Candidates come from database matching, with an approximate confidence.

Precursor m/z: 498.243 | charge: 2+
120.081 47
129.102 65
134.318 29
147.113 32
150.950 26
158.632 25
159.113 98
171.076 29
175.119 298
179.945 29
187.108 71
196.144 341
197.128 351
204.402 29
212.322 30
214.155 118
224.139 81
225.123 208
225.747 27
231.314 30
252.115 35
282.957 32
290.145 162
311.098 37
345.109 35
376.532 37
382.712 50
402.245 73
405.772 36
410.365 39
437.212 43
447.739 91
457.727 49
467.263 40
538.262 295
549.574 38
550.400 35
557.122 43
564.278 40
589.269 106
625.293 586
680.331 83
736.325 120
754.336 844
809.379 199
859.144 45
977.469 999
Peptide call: QLESTFDR
Probability: 99%
Also possible: n/a
Mods: none | Molecular formula: C42H66N12O16 | Backbone bonds with an ion: 6 of 7 | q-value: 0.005 | Neutral mass: 994.471 Da | Order taken from the database: Q1-L2
Fragment ions: 120.081 is Imm-F | 175.119 is y1 | 214.155 is a2 | 224.139 is b2-H2O | 225.123 is b2-NH3 | 290.145 is y2 | 437.212 is y3 | 538.262 is y4 | 625.293 is y5 | 736.325 is y6-H2O | 754.336 is y6

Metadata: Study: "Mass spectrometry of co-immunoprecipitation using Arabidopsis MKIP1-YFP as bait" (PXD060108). Origin (species): Arabidopsis thaliana. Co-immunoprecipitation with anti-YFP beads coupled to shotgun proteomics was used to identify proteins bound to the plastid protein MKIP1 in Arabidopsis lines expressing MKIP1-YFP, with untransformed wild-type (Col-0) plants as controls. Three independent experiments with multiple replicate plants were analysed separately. Conditions of this sample: strain: Col-0; extract: anti-YFP co-immunoprecipitate. Proteins were digested with trypsin. Mass spectrometer: Q Exactive. Multiply charged fragments may be listed at their singly charged m/z, since the data were charge-deconvoluted.